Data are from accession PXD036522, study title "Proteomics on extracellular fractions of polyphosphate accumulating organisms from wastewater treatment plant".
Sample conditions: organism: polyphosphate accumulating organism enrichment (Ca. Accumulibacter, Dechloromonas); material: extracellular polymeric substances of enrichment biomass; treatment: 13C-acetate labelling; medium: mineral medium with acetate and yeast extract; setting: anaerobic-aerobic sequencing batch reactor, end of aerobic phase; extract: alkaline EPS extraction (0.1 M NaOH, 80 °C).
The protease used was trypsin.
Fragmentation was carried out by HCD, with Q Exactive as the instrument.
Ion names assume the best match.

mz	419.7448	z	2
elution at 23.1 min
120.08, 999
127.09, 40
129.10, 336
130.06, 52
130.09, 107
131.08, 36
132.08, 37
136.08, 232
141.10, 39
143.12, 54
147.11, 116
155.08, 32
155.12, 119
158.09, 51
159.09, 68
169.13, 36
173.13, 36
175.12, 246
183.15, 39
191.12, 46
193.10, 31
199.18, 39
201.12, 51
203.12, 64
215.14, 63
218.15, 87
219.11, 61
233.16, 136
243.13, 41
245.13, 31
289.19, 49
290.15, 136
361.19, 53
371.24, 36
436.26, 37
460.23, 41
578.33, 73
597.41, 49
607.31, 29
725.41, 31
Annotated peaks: 147.11 y1+ +K, 218.15 y2+ +A, 289.19 y3+ +A, 436.26 y4+ +F, 290.15 b3+ +AAF, 129.10 y1-H2O+, 130.09 y1-NH3+, 201.12 y2-NH3+, 191.12 internal AF-CO, 219.11 internal AF, 120.08 immonium F
Putative peptide: AAFIFAAK
Chance of being right: 0.98
PTMs: none
Elemental formula: C42H63N9O9
Calculated mass: 837.4749 Da
Error: +0.2 ppm
Intensity explained: 53%
Bonds covered: 5 of 7
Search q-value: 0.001
Neutral mass: 837.475 Da
Order not fixed by the main ion series: A1-F3